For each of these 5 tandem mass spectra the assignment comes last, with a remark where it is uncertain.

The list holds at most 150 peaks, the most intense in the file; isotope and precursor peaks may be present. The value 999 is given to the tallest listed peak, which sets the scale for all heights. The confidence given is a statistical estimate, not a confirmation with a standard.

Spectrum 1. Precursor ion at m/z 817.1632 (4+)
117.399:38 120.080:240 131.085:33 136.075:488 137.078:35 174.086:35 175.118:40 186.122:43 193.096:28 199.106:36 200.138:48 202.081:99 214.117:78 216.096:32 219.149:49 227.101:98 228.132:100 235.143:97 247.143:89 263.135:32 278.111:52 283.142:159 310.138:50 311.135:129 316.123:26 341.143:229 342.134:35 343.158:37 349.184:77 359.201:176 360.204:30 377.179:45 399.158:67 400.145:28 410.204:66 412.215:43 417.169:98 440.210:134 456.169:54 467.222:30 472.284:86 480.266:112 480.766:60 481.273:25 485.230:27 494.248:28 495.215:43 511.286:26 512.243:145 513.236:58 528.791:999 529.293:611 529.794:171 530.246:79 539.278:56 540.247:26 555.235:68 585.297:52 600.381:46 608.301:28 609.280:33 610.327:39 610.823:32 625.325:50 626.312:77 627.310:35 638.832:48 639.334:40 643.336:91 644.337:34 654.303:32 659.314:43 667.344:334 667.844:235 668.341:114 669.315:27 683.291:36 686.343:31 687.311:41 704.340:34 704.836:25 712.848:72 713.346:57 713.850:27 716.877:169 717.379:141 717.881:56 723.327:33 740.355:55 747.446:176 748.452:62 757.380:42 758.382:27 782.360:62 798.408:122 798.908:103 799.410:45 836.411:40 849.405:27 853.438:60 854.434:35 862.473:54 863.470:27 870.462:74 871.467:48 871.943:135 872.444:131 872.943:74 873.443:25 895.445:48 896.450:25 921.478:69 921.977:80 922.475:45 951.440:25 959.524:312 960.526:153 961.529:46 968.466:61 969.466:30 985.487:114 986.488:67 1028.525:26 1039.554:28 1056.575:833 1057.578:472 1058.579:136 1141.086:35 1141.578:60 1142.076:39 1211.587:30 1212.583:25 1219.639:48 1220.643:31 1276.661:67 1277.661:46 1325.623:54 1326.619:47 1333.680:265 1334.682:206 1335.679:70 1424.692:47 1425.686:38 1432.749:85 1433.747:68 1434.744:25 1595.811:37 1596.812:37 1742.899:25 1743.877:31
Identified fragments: 175.12 y(1) +R, 359.20 y(3) +PS, 472.28 y(4) +L, 600.38 y(5) +K, 747.45 y(6) +F, 862.47 y(7) +D, 959.52 y(8) +P, 480.27 y(8)^2+, 1056.58 y(9) +P, 528.79 y(9)^2+, 1219.64 y(10) +Y, 610.33 y(10)^2+, 1276.66 y(11) +G, 638.83 y(11)^2+, 1333.68 y(12) +G, 667.34 y(12)^2+, 1432.75 y(13) +V, 716.88 y(13)^2+, 1595.81 y(14) +Y, 798.41 y(14)^2+, 871.94 y(15)^2+ +F, 921.48 y(16)^2+ +V, 1141.09 y(20)^2+, 202.08 b(2) +NS, 316.12 b(3) +N, 417.17 b(4) +T, 643.34 b(6) +LL, 757.38 b(7) +N, 870.46 b(8) +L, 985.49 b(9) +D, 1211.59 b(11) +PE, 1325.62 b(12) +N, 1424.69 b(13) +V, 228.13 y(4)-NH3^2+, 1039.55 y(9)-NH3, 399.16 b(4)-H2O, 400.15 b(4)-NH3, 512.24 b(5)-H2O, 625.33 b(6)-H2O, 626.31 b(6)-NH3, 740.36 b(7)-NH3, 853.44 b(8)-NH3, 968.47 b(9)-NH3, 174.09 a(2), 186.12 NV-CO internal, 199.11 PE-CO internal, 214.12 NV internal, 216.10 NT internal, 219.15 VF-CO internal, 227.10 PE internal, 235.14 YV-CO internal, 247.14 VF internal, 263.14 YV internal, 278.11 GGY internal, 283.14 FY-CO internal, 310.14 PPD internal, 311.14 FY internal, 341.14 PEN internal, 343.16 NLD internal, 377.18 YVGG internal, 410.20 VFY internal, 440.21 NLDP internal, 456.17 DPEN internal, 539.28 PENVV internal, 585.30 PPDFK internal, 686.34 PENVVF internal, 120.08 imm. F, 136.08 imm. Y, 137.08 imm. Y M+1, 360.20 y(3) M+1, 480.77 y(8)^2+ M+1, 529.29 y(9)^2+ M+1, 529.79 y(9)^2+ M+2, 610.82 y(10)^2+ M+1, 627.31 b(6)-NH3 M+1, 639.33 y(11)^2+ M+1, 644.34 b(6) M+1, 667.84 y(12)^2+ M+1, 668.34 y(12)^2+ M+2, 717.38 y(13)^2+ M+1, 717.88 y(13)^2+ M+2, 748.45 y(6) M+1, 758.38 b(7) M+1, 798.91 y(14)^2+ M+1, 799.41 y(14)^2+ M+2, 854.43 b(8)-NH3 M+1, 863.47 y(7) M+1, 871.47 b(8) M+1, 872.44 y(15)^2+ M+1, 872.94 y(15)^2+ M+2, 873.44 y(15)^2+ M+3, 921.98 y(16)^2+ M+1, 922.48 y(16)^2+ M+2, 960.53 y(8) M+1, 961.53 y(8) M+2, 969.47 b(9)-NH3 M+1, 986.49 b(9) M+1, 1057.58 y(9) M+1, 1058.58 y(9) M+2, 1141.58 y(20)^2+ M+1, 1142.08 y(20)^2+ M+2, 1212.58 b(11) M+1, 1220.64 y(10) M+1, 1277.66 y(11) M+1, 1326.62 b(12) M+1, 1334.68 y(12) M+1, 1335.68 y(12) M+2, 1425.69 b(13) M+1, 1433.75 y(13) M+1, 1434.74 y(13) M+2, 1596.81 y(14) M+1
Suggested sequence: NSNTLLNLDPENVVFYVGGYPPDFKLPSR (90%)
Monoisotopic mass: 3264.6455 Da | Precursor mass error: -6.7 ppm | Matched intensity: 89% | Species: Homo sapiens

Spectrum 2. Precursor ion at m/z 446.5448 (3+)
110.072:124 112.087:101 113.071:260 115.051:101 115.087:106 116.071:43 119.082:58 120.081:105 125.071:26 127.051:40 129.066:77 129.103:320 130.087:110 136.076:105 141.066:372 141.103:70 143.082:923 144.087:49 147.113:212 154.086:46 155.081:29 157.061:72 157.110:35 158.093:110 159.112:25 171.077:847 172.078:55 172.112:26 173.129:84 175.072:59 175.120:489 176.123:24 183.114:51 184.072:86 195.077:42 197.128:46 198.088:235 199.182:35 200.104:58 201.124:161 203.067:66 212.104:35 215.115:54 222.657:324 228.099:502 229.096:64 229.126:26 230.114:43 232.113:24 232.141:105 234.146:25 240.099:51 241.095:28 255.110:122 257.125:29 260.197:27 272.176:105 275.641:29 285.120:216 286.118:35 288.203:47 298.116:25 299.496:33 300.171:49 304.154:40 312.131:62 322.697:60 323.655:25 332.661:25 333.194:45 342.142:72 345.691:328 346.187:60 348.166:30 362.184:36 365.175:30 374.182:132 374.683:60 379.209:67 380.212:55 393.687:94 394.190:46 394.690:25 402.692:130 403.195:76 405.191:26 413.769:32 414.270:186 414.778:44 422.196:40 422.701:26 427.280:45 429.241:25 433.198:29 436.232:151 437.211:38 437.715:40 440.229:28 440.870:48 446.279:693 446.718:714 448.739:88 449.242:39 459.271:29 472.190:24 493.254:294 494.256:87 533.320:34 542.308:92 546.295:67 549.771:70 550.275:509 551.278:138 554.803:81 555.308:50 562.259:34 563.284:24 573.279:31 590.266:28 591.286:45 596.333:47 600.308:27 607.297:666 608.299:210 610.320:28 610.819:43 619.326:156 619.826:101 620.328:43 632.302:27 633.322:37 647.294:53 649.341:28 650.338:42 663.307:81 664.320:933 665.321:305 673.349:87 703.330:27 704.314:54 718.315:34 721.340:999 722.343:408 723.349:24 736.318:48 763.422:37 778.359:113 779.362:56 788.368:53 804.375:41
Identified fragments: 175.12 y(1) +R, 288.20 y(2) +L, 222.66 y(3)^2+ +R, 322.70 y(5)^2+ +AE, 448.74 y(7)^2+ +HD, 549.77 y(9)^2+ +SD, 240.10 b(2) +[Gln->pyro-Glu]-QQ, 157.11 y(1)-H2O, 158.09 y(1)-NH3, 427.28 y(3)-NH3, 440.23 y(7)-NH3^2+, 212.10 a(2), 440.87 p-NH3^3+, 110.07 imm. H, 112.09 imm. R-NH3, 176.12 y(1) M+1, 449.24 y(7)^2+ M+1
Suggested sequence: [Gln->pyro-Glu]-QQSDHDAERLR (90%)
Monoisotopic mass: 1336.6120 Da | Precursor mass error: +0.4 ppm | Matched intensity: 9% | Species: Homo sapiens

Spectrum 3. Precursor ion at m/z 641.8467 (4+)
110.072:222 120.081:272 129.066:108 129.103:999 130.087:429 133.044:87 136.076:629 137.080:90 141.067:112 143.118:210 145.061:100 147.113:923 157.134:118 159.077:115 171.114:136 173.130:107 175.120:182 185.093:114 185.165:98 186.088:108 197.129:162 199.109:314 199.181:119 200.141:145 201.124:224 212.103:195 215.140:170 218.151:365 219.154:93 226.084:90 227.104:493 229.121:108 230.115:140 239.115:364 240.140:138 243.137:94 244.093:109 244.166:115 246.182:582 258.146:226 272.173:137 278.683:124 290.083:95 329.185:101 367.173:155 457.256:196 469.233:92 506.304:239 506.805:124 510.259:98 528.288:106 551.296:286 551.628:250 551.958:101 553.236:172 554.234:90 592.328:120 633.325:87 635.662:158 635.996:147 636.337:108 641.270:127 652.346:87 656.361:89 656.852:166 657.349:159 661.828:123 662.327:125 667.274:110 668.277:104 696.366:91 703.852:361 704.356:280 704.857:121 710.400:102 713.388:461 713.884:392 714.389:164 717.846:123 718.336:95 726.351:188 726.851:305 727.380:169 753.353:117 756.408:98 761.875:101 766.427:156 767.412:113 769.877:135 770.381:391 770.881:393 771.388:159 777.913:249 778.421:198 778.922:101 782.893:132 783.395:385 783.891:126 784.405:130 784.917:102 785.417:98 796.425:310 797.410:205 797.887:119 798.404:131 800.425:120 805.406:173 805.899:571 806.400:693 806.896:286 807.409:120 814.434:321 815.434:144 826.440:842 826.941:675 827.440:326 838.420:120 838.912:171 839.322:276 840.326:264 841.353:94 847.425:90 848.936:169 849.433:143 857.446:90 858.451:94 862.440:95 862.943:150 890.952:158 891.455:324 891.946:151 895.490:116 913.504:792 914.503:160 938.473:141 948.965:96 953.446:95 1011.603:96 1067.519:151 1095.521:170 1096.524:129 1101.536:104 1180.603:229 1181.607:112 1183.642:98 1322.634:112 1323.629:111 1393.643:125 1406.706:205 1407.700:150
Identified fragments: 147.11 y(1) +K, 246.18 y(2) +V, 1011.60 y(9), 506.30 y(9)^2+, 1183.64 y(11) +GD, 592.33 y(11)^2+, 656.85 y(12)^2+ +E, 713.39 y(13)^2+ +L, 777.91 y(14)^2+ +E, 826.44 y(15)^2+ +P, 551.30 y(15)^3+, 656.36 b(6), 814.43 b(8) +AS, 913.50 b(9) +V, 457.26 b(9)^2+, 129.10 y(1)-H2O, 130.09 y(1)-NH3, 796.43 b(8)-H2O, 797.41 b(8)-NH3, 895.49 b(9)-H2O, 258.15 ASV internal, 469.23 PELE internal, 506.81 y(9)^2+ M+1, 551.63 y(15)^3+ M+1, 551.96 y(15)^3+ M+2, 657.35 y(12)^2+ M+1, 713.88 y(13)^2+ M+1, 714.39 y(13)^2+ M+2, 778.42 y(14)^2+ M+1, 778.92 y(14)^2+ M+2, 815.43 b(8) M+1, 826.94 y(15)^2+ M+1, 827.44 y(15)^2+ M+2, 914.50 b(9) M+1
Suggested sequence: LKGEIDASVPELEGDLRGPQVDVK (90%)
Monoisotopic mass: 2563.3493 Da | Precursor mass error: +3.3 ppm | Matched intensity: 35% | Species: Homo sapiens

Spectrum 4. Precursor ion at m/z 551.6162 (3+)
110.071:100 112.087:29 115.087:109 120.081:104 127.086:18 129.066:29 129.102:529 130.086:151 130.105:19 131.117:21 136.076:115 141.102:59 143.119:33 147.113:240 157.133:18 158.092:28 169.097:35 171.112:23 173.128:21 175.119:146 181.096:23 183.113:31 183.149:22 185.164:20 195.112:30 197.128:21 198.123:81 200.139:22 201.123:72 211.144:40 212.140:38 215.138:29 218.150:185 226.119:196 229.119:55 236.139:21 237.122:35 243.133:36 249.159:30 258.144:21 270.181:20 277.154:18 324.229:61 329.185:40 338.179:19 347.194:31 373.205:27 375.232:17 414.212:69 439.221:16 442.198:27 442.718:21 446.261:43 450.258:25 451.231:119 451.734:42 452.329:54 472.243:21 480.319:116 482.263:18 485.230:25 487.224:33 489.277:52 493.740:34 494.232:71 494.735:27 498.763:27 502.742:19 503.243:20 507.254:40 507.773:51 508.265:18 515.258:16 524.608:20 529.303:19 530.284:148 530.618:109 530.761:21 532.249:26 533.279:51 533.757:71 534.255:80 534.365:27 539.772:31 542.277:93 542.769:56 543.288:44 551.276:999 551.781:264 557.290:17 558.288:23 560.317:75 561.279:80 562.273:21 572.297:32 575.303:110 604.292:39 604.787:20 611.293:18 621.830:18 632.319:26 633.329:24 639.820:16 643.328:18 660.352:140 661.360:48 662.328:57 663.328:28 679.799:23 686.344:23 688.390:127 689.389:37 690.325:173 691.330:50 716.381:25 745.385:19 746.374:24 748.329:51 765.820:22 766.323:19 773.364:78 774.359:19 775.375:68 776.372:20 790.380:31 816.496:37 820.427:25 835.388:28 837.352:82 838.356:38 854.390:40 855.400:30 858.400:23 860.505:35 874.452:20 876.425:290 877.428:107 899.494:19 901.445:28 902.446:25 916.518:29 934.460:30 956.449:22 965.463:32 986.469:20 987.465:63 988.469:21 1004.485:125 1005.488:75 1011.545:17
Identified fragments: 147.11 y(1) +K, 218.15 y(2) +A, 347.19 y(3) +E, 446.26 y(4) +V, 575.30 y(5) +E, 688.39 y(6) +I, 816.50 y(7) +K, 482.26 y(8)^2+ +M[Oxidation], 414.21 b(3) +RQE, 561.28 b(4) +F, 690.33 b(5) +E, 837.35 b(6) +M[Oxidation], 965.46 b(7) +K, 539.77 b(8)^2+ +I, 604.29 b(9)^2+ +E, 129.10 y(1)-H2O, 130.09 y(1)-NH3, 200.14 y(2)-H2O, 201.12 y(2)-NH3, 329.19 y(3)-H2O, 557.29 y(5)-H2O, 558.29 y(5)-NH3, 773.36 b(6)-CH4SO, 530.76 b(8)-H2O^2+, 662.33 a(5), 530.28 p-CH4SO^3+, 112.09 imm. R-NH3, 120.08 imm. F, 130.11 y(1)-H2O M+1, 530.62 p-CH4SO^3+ M+1, 663.33 a(5) M+1, 689.39 y(6) M+1, 691.33 b(5) M+1, 838.36 b(6) M+1
Suggested sequence: RQEFEM[Oxidation]KIEVEAK (99%)
Monoisotopic mass: 1651.8240 Da | Precursor mass error: +1.7 ppm | Matched intensity: 32% | Species: Bos taurus

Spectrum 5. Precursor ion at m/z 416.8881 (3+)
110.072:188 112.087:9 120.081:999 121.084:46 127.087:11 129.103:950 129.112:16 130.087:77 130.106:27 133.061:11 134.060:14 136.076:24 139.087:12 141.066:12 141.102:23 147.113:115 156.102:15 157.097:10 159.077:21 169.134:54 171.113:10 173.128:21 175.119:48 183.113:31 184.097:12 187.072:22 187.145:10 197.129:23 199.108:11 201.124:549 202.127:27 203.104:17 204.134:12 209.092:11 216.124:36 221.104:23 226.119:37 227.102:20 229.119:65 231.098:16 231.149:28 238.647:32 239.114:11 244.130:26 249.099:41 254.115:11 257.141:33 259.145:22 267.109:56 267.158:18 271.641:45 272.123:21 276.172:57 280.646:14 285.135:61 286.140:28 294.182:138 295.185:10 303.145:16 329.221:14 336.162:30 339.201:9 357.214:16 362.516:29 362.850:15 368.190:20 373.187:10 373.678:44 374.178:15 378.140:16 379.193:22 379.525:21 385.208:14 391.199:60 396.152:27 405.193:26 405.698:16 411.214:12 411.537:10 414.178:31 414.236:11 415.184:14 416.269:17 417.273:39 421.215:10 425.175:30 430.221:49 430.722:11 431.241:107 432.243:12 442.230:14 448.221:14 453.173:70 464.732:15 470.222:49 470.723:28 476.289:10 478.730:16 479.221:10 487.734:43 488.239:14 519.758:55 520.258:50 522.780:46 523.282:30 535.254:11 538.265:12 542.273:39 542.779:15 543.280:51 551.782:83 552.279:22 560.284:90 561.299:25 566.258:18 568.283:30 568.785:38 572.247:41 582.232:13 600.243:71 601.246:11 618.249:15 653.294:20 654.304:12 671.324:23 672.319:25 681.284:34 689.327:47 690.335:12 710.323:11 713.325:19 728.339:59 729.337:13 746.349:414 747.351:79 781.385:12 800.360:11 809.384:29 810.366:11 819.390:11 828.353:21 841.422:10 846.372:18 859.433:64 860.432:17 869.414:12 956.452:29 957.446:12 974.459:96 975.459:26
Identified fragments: none
Suggested sequence: not identified

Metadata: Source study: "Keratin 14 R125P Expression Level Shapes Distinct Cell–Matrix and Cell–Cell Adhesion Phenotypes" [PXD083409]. The analysed material came from Homo sapiens. The study asks how the expression level of the dominant keratin 14 R125P mutation, which causes epidermolysis bullosa simplex, reshapes the adhesome and matrisome. Integrin adhesion complexes were isolated from isogenic human keratinocyte lines expressing defined ratios of wild-type and mutant K14 and quantified by label-free spectral-count proteomics. enzyme=trypsin. Acquired on Q Exactive HF.